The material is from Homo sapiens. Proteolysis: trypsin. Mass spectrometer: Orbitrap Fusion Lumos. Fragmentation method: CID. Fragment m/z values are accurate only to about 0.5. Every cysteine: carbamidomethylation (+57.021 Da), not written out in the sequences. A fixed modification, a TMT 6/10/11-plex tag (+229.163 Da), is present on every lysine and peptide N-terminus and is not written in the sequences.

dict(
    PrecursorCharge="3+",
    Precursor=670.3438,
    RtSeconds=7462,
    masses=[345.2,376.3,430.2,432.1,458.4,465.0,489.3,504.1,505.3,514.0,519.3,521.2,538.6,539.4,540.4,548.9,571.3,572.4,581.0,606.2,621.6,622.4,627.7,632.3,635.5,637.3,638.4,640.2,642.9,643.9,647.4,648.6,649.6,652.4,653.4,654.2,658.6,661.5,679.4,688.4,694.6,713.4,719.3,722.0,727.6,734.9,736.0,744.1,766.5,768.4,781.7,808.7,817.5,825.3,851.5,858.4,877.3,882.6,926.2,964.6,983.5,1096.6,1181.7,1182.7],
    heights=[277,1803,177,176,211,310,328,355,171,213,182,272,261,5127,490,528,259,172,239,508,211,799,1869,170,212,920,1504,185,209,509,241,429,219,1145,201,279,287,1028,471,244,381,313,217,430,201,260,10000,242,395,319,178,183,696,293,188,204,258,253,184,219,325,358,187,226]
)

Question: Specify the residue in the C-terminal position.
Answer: Lysine (K)

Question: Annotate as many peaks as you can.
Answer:
y1 +K	376.3
y2 +Y	539.4
y3 +I	652.4
y4 +N	766.5
y6++ +LM[Oxidation]	514.0
y8++ +CE	658.6
b6	983.5
b7 +L	1096.6
b7++	548.9
b8++ +M[Oxidation]	622.4
b9++ +N	679.4
b10++ +I	736.0
y3-NH3	635.5
y2 13C	540.4
y3 13C	653.4

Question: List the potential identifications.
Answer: EYTACELM[Oxidation]NIYK
Est. probability: 99%

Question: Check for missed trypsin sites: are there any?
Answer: Zero.

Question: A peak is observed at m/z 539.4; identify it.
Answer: At m/z 539.4: y2, corresponding to the last 2 residues (YK), charge 1+.

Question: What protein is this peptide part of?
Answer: Phenylalanine--tRNA ligase beta subunit (FARSB, Q9NSD9), residues 191 to 202.

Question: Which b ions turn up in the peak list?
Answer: b6, b7, b8, b9 and b10.